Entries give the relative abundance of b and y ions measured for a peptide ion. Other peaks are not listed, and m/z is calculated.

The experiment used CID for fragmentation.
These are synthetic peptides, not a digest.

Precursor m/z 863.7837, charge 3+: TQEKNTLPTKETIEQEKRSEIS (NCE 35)
```text
<244.1292, 1> <b4^2+>
<296.1585, 5> <y5^2+>
<301.1506, 1> <b5^2+>
<348.1765, 1> <y3>
<359.1561, 75> <b3>
<360.2060, 16> <y6^2+>
<408.2165, 5> <b7^2+>
<435.2086, 6> <y4>
<487.2511, 36> <b4>
<488.7565, 19> <y8^2+>
<507.2667, 4> <b9^2+>
<553.2778, 25> <y9^2+>
<571.3142, 12> <b10^2+>
<591.3097, 135> <y5>
<601.2940, 76> <b5>
<609.8199, 15> <y10^2+>
<635.8355, 29> <b11^2+>
<660.3437, 64> <y11^2+>
<686.3594, 39> <b12^2+>
<702.3417, 71> <b6>
<719.4046, 300> <y6>
<724.8650, 43> <y12^2+>
<742.9014, 75> <b13^2+>
<788.9125, 55> <y13^2+>
<807.4227, 87> <b14^2+>
<815.4258, 257> <b7>
<839.4363, 15> <y14^2+>
<848.4472, 124> <y7>
<871.4520, 49> <b15^2+>
<887.9627, 634> <y15^2+>
<912.4785, 34> <b8>
<935.9733, 126> <b16^2+>
<944.5048, 263> <y16^2+>
<976.5058, 168> <y8>
<995.0286, 397> <y17^2+>
<1000.0208, 191> <b17^2+>
<1013.5262, 41> <b9>
<1052.0500, 999> <y18^2+>
<1078.0713, 33> <b18^2+>
<1105.5483, 229> <y9>
<1116.0975, 491> <y19^2+>
<1121.5873, 13> <b19^2+>
<1141.6212, 28> <b10>
<1180.6188, 559> <y20^2+>
<1186.1086, 50> <b20^2+>
<1218.6324, 76> <y10>
<1242.6506, 14> <b21^2+>
<1244.6481, 3> <y21^2+>
<1270.6637, 22> <b11>
<1319.6802, 83> <y11>
<1371.7114, 8> <b12>
<1448.7228, 55> <y12>
<1484.7955, 12> <b13>
<1576.8177, 8> <y13>
<1613.8381, 13> <b14>
<1677.8654, 5> <y14>
<1741.8967, 1> <b15>
<1774.9181, 44> <y15>
<1870.9392, 1> <b16>
<1888.0022, 1> <y16>
```

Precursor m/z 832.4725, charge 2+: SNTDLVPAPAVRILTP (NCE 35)
```text
<303.1299, 8> <b3>
<330.2024, 7> <y3>
<418.1569, 25> <b4>
<433.7766, 1> <y8^2+>
<443.2864, 1> <y4>
<469.2951, 2> <y9^2+>
<517.8215, 9> <y10^2+>
<531.2409, 40> <b5>
<567.3557, 14> <y11^2+>
<599.3875, 40> <y5>
<611.3329, 10> <b12^2+>
<623.8977, 2> <y12^2+>
<630.3093, 279> <b6>
<667.8750, 10> <b13^2+>
<698.4559, 16> <y6>
<724.4170, 63> <b14^2+>
<727.3621, 10> <b7>
<769.4930, 3> <y7>
<774.9409, 557> <b15^2+>
<798.3992, 43> <b8>
<866.5458, 97> <y8>
<895.4520, 1> <b9>
<937.5829, 16> <y9>
<966.4891, 10> <b10>
<1034.6357, 999> <y10>
<1065.5575, 30> <b11>
<1133.7041, 65> <y11>
<1221.6586, 13> <b12>
<1246.7882, 10> <y12>
<1334.7427, 19> <b13>
<1361.8151, 4> <y13>
<1447.8268, 124> <b14>
<1462.8628, 1> <y14>
<1548.8744, 15> <b15>
```

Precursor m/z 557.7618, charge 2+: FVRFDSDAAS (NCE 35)
```text
<177.0870, 25> <y2>
<247.1441, 7> <b2>
<248.1241, 7> <y3>
<333.1739, 1> <b5^2+>
<363.1510, 5> <y4>
<403.2452, 23> <b3>
<434.2034, 20> <b7^2+>
<434.6934, 20> <y8^2+>
<450.1831, 11> <y5>
<469.7220, 175> <b8^2+>
<484.2276, 1> <y9^2+>
<505.2405, 999> <b9^2+>
<550.3137, 17> <b4>
<565.2100, 1> <y6>
<665.3406, 39> <b5>
<712.2784, 15> <y7>
<752.3726, 21> <b6>
<867.3995, 51> <b7>
<868.3795, 45> <y8>
<938.4366, 230> <b8>
<967.4479, 1> <y9>
<1009.4738, 53> <b9>
```

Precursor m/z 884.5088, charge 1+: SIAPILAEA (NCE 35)
```text
<272.1605, 2> <b3>
<290.1347, 1> <y3>
<369.2133, 14> <b4>
<403.2187, 33> <y4>
<482.2973, 91> <b5>
<516.3028, 4> <y5>
<595.3813, 384> <b6>
<613.3555, 999> <y6>
<666.4185, 363> <b7>
<684.3926, 433> <y7>
<795.4611, 634> <b8>
<797.4767, 3> <y8>
```

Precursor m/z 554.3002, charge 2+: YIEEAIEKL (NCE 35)
```text
<260.1969, 95> <y2>
<277.1547, 267> <b2>
<287.1840, 1> <y5^2+>
<389.2395, 95> <y3>
<406.1973, 75> <b3>
<416.2266, 11> <y7^2+>
<472.7686, 9> <y8^2+>
<488.7529, 388> <b8^2+>
<502.3235, 117> <y4>
<535.2399, 63> <b4>
<573.3607, 108> <y5>
<606.2770, 126> <b5>
<702.4033, 184> <y6>
<719.3610, 192> <b6>
<831.4458, 999> <y7>
<848.4036, 390> <b7>
<944.5299, 28> <y8>
<976.4986, 191> <b8>
```

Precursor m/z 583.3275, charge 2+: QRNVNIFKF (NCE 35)
```text
<166.0863, 54> <y1>
<285.1670, 261> <b2>
<294.1812, 184> <y2>
<306.6642, 17> <b5^2+>
<363.2063, 38> <b6^2+>
<384.2262, 63> <y6^2+>
<399.2099, 48> <b3>
<436.7405, 60> <b7^2+>
<441.2476, 143> <y7^2+>
<441.2496, 143> <y3>
<498.2783, 76> <b4>
<500.7880, 933> <b8^2+>
<519.2982, 200> <y8^2+>
<554.3337, 119> <y4>
<612.3212, 104> <b5>
<668.3766, 43> <y5>
<725.4053, 493> <b6>
<767.4450, 15> <y6>
<872.4737, 999> <b7>
<881.4880, 226> <y7>
<1000.5687, 157> <b8>
<1037.5891, 5> <y8>
```

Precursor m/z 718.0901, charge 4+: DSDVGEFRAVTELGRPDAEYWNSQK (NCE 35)
```text
<203.0663, 3> <b2>
<275.1714, 6> <y2>
<318.0932, 82> <b3>
<362.2034, 15> <y3>
<413.1981, 26> <y6^2+>
<417.1616, 63> <b4>
<465.2213, 7> <y11^3+>
<474.1831, 24> <b5>
<476.2463, 37> <y4>
<484.2285, 10> <y12^3+>
<489.2198, 40> <b9^2+>
<513.2380, 11> <y8^2+>
<538.7540, 120> <b10^2+>
<544.9374, 20> <b15^3+>
<570.7515, 17> <y9^2+>
<577.2883, 32> <b16^3+>
<589.2778, 74> <b11^2+>
<598.6199, 51> <y15^3+>
<603.2256, 155> <b6>
<615.6306, 9> <b17^3+>
<619.2778, 33> <y10^2+>
<631.6428, 37> <y16^3+>
<639.3097, 17> <b18^3+>
<653.7991, 49> <b12^2+>
<655.3218, 50> <y17^3+>
<662.3256, 103> <y5>
<682.3239, 62> <b19^3+>
<707.3555, 125> <y18^3+>
<710.3412, 72> <b13^2+>
<725.8391, 306> <y12^2+>
<736.6783, 20> <b20^3+>
<750.2941, 55> <b7>
<756.3783, 181> <y19^3+>
<782.3812, 164> <y13^2+>
<799.3925, 171> <y20^3+>
<816.9025, 36> <b15^2+>
<818.3997, 999> <y21^3+>
<825.3890, 64> <y6>
<836.7191, 41> <b22^3+>
<846.9025, 179> <y14^2+>
<851.4225, 317> <y22^3+>
<865.4288, 44> <b16^2+>
<865.7297, 44> <b23^3+>
<897.4263, 548> <y15^2+>
<906.3952, 51> <b8>
<908.4159, 55> <b24^3+>
<918.7755, 37> <y24^3+>
<922.9423, 39> <b17^2+>
<946.9605, 44> <y16^2+>
<954.4316, 68> <y7>
<958.4609, 19> <b18^2+>
<977.4323, 57> <b9>
<982.4791, 37> <y17^2+>
<1022.9822, 103> <b19^2+>
<1025.4686, 23> <y8>
<1060.5297, 9> <y18^2+>
<1076.5007, 43> <b10>
<1104.5138, 41> <b20^2+>
<1140.4956, 5> <y9>
<1177.5483, 12> <b11>
<1197.5535, 1> <b21^2+>
<1198.5851, 4> <y20^2+>
<1237.5483, 9> <y10>
<1254.5750, 1> <b22^2+>
<1276.6300, 3> <y22^2+>
<1298.0909, 1> <b23^2+>
<1306.5909, 8> <b12>
<1377.6595, 1> <y24^2+>
<1393.6495, 1> <y11>
<1419.6750, 1> <b13>
```

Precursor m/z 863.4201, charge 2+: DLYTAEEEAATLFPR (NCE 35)
```text
<272.1717, 283> <y2>
<388.2267, 4> <y7^2+>
<392.1816, 11> <b3>
<419.2401, 999> <y3>
<493.2293, 22> <b4>
<517.2693, 3> <y9^2+>
<532.3242, 215> <y4>
<564.2664, 30> <b5>
<581.7906, 1> <y10^2+>
<617.3091, 4> <y11^2+>
<633.3719, 607> <y5>
<667.8329, 8> <y12^2+>
<693.3090, 53> <b6>
<704.4090, 257> <y6>
<749.3646, 64> <y13^2+>
<775.4461, 115> <y7>
<822.3516, 60> <b7>
<904.4887, 100> <y8>
<951.3942, 73> <b8>
<1022.4313, 200> <b9>
<1033.5312, 100> <y9>
<1093.4684, 451> <b10>
<1162.5739, 122> <y10>
<1194.5161, 160> <b11>
<1233.6110, 50> <y11>
<1307.6001, 242> <b12>
<1334.6587, 51> <y12>
<1454.6686, 424> <b13>
<1497.7220, 3> <y13>
<1551.7213, 10> <b14>
```

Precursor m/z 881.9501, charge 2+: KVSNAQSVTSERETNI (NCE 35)
```text
<315.2027, 18> <b3>
<347.1925, 8> <y3>
<429.2456, 31> <b4>
<458.2484, 5> <b9^2+>
<475.2329, 5> <y8^2+>
<476.2351, 5> <y4>
<500.2827, 68> <b5>
<566.2856, 23> <b11^2+>
<568.2831, 13> <y10^2+>
<628.3413, 94> <b6>
<632.3124, 298> <y11^2+>
<632.3362, 298> <y5>
<644.3362, 55> <b12^2+>
<708.8575, 177> <b13^2+>
<715.3734, 63> <b7>
<724.8524, 9> <y13^2+>
<759.3813, 264> <b14^2+>
<761.3788, 139> <y6>
<768.3685, 103> <y14^2+>
<814.4418, 247> <b8>
<816.4028, 778> <b15^2+>
<817.9026, 294> <y15^2+>
<848.4108, 420> <y7>
<915.4894, 95> <b9>
<949.4585, 999> <y8>
<1002.5214, 49> <b10>
<1048.5270, 348> <y9>
<1131.5641, 146> <b11>
<1135.5590, 788> <y10>
<1263.6176, 382> <y11>
<1287.6652, 37> <b12>
<1334.6547, 218> <y12>
<1416.7078, 19> <b13>
<1448.6976, 116> <y13>
<1517.7554, 50> <b14>
<1535.7296, 447> <y14>
<1634.7980, 109> <y15>
```

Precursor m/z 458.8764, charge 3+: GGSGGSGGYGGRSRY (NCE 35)
```text
<182.0812, 2> <y1>
<202.0822, 51> <b3>
<213.1108, 21> <y3^2+>
<259.1037, 37> <b4>
<291.1613, 1> <y4^2+>
<316.1252, 29> <b5>
<319.6721, 4> <y5^2+>
<348.1828, 39> <y6^2+>
<403.1572, 60> <b6>
<425.2143, 6> <y3>
<429.7145, 19> <y7^2+>
<458.2252, 14> <y8^2+>
<460.1786, 1> <b7>
<475.7074, 2> <b12^2+>
<486.7359, 433> <y9^2+>
<517.2001, 2> <b8>
<530.2520, 722> <y10^2+>
<558.7627, 999> <y11^2+>
<587.2734, 613> <y12^2+>
<597.2739, 4> <b14^2+>
<630.7894, 116> <y13^2+>
<638.3369, 1> <y5>
<680.2634, 2> <b9>
<737.2849, 2> <b10>
```